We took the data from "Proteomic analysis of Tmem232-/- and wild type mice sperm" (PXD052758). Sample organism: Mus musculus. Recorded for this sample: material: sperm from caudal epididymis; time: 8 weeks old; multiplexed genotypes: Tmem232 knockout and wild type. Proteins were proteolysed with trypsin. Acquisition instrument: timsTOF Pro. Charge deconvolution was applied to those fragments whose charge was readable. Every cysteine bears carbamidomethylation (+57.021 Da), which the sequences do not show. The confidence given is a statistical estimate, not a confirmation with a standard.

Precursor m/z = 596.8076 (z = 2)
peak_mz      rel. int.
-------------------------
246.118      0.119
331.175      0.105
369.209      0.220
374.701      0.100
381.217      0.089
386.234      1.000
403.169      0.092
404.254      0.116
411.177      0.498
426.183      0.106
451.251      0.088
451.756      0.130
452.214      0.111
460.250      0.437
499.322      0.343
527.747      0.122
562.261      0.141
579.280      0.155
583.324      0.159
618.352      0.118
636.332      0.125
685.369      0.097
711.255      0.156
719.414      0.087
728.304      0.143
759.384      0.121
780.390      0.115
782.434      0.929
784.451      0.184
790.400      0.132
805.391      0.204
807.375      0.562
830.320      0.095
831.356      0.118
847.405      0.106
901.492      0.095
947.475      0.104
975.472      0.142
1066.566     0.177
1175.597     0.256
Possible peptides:
1. CIHPADIPAAK | secure
Modified residues: only the fixed ones
Chemical formula: C52H85N15O15S
Theoretical neutral mass: 1191.6070 Da
Precursor mass error: -5.3 ppm
Intensity explained: 54%
Bonds covered: 5 of 10
Measured neutral mass: 1191.601 Da
Residues whose order the peaks leave open: C1-I2, P4-D6, P8-A9, A10-K11
Marked peaks:
y4 386.234
y5 499.322
y8 782.434
y9^2+ 460.250
b3 411.177
b7 807.375
b9 975.472
y4-NH3 369.209
y9-H2O 901.492
y9-H2O^2+ 451.251
a9 947.475